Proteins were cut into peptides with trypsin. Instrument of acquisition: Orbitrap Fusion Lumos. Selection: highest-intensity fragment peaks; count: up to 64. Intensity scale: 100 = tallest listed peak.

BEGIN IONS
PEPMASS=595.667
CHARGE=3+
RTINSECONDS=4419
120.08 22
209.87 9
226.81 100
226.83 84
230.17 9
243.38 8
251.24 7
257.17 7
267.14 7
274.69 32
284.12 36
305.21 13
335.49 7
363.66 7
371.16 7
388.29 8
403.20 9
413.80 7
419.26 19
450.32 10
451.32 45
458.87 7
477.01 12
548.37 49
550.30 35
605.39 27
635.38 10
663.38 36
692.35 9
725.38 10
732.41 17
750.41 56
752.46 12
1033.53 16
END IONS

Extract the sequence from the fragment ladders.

Precursor (3+) at m/z 595.667: neutral mass 1783.979 Da.

y ions, from the C-terminus, starting at water plus a proton (19.018):
y1 451.32: +432.30 = K(+304.21)
y2 548.37: +97.05 = P
y3 605.39: +57.02 = G
y4 752.46: +147.07 = F
From the final y ion to the whole peptide (MH+): 1032.53 = a gap of unknown composition

Start at 1.007 (a proton) and follow the b series from the N-terminus:
b1 419.26: +418.25 = N with the terminal +304.21
b2 550.30: +131.04 = M
b3 663.38: +113.08 = L/I
b4 750.41: +87.03 = S
b ion 1033.53: +283.12 = perhaps P + W (order unknown)

Reading, N- to C-terminus: [+304.2071]-NMLS[283.12 Da]FGPK[+304.2071] (unresolved stretches are given as masses). Any L could be I.

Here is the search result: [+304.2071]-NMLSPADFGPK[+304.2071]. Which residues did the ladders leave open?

283.12 = PAD (calculated 283.117)
Its calculated mass is 1783.979 Da, and the precursor gives 1783.979.

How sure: secure
Ions assigned: 120.08 (imm. F) | 274.69 (y_2++) | 284.12 (PAD internal) | 305.21 (tag ion) | 371.16 (SPAD internal) | 419.26 (b_1) | 451.32 (y_1) | 548.37 (y_2) | 550.30 (b_2) | 605.39 (y_3) | 635.38 (a_3) | 663.38 (b_3) | 732.41 (b_4-H2O) | 750.41 (b_4) | 752.46 (y_4) | 1033.53 (b_7)